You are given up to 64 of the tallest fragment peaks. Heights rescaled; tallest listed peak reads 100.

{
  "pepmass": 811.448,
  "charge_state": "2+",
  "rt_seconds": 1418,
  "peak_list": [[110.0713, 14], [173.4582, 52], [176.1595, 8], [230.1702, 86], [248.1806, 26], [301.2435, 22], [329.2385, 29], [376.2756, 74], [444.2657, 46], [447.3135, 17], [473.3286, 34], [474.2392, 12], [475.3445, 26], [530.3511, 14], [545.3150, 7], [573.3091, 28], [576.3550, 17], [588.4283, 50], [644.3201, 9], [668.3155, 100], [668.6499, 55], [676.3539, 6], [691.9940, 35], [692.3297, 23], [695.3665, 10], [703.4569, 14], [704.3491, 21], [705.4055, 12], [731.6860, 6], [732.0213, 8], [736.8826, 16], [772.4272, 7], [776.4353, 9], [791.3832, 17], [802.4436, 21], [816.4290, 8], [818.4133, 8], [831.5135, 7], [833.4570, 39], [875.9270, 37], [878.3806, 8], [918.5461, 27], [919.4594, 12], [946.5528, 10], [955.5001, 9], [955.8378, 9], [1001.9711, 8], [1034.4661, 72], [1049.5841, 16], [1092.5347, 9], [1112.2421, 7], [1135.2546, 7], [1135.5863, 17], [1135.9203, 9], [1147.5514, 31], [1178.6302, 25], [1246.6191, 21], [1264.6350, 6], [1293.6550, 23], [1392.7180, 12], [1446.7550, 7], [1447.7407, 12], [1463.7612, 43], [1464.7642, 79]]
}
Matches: {"(tmt)-VDEMSQDIVK(tmt)": "99%"}
Modified residues: a TMT 6/10/11-plex tag on the N-terminus and a TMT 6/10/11-plex tag on K10; Formula: C64[13C]8H122N14[15N]2O23S; Calculated monoisotopic mass: 1620.8799 Da; Intensity explained: 44%; Backbone bonds with an ion: 9 of 9; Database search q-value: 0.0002; Species: Homo sapiens; Order not fixed by the main ion series: none
Peak identities: 230.1702 tag ion, 376.2756 y1, 1034.4661 b7, 588.4283 y3, 444.2657 b2, 1147.5514 b8, 329.2385 b1, 573.3091 b3, 918.5461 y6, 475.3445 y2, 1178.6302 y8, 1293.6550 y9, 301.2435 a1, 1246.6191 b9, 802.4436 prec-H2O^2+, 704.3491 b4, 791.3832 b5, 1049.5841 y7, 703.4569 y4, 831.5135 y5, 545.3150 a3, 676.3539 a4

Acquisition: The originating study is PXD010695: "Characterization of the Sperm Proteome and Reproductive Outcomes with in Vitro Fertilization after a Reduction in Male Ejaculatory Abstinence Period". The specimen is from Homo sapiens. Experimental condition: material: sperm from semen; clinical group: normal. The digestion used trypsin. The mass spectrometer used was Orbitrap Fusion, with HCD as the fragmentation method.